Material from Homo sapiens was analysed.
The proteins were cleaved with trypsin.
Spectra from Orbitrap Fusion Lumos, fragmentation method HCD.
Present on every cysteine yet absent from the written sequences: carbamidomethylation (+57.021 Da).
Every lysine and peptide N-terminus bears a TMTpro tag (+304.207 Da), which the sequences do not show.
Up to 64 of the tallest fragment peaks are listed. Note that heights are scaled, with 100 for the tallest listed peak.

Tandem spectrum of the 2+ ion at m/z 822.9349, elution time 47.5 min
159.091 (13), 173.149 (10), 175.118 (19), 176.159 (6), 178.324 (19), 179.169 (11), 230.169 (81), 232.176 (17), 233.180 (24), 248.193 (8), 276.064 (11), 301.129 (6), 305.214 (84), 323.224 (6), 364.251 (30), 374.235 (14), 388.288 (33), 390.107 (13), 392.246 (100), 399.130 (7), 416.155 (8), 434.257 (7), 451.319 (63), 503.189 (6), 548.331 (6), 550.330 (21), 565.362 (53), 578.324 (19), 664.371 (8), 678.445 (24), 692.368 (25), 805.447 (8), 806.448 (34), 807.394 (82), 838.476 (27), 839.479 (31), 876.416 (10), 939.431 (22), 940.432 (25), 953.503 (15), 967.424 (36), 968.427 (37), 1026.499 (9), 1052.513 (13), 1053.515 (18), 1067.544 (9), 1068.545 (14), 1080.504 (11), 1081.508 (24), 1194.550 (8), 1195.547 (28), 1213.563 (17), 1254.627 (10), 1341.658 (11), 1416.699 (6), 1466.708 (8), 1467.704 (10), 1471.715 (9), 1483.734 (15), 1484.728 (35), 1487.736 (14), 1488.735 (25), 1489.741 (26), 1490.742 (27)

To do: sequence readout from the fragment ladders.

The precursor, m/z 822.9349 with charge state 2+, has neutral mass 1643.855 Da.

The y series goes from the C-terminus, and its starting value is water plus a proton (19.018):
y1 451.319: +432.301 = K(+304.21)
y2 565.362: +114.043 = N
y3 678.445: +113.083 = L/I
y4 838.476: +160.031 = C(+57.02)
y5 953.503: +115.027 = D
y6 1067.544: +114.041 = N
The gap from the last y ion to the whole peptide (MH+) is 577.32, which corresponds to a gap, perhaps C(+57.02) + L/I, or S + W, after taking off the terminal +304.21

In the b series, reading runs from the N-terminus and begins at a proton (1.007):
b1 392.246: +391.239 = S with the terminal +304.21
b2 578.324: +186.078 = W
b3 692.368: +114.044 = N
b4 807.394: +115.026 = D
b5 967.424: +160.030 = C(+57.02)
b6 1080.504: +113.080 = L/I
b7 1194.550: +114.046 = N
Going from the last b ion to the whole peptide (MH+ minus water): 432.30 = K(+304.21)

The sequence assigned to this spectrum is SWNDCLNK, and its computed mass is 1643.859 Da. The mass differences alone cannot distinguish L from I.

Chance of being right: 99%
Explained peaks:
mz,ion
159.091,W immonium
305.214,whole tag
364.251,a1
390.107,internal-NDC
392.246,b1
416.155,internal-WND
451.319,y1
503.189,internal-NDCL
548.331,y2-NH3
550.330,a2
565.362,y2
578.324,b2
664.371,a3
678.445,y3
692.368,b3
807.394,b4
838.476,y4
939.431,a5
940.432,a5 13C
953.503,y5
967.424,b5
968.427,b5 13C
1052.513,a6
1067.544,y6
1080.504,b6
1194.550,b7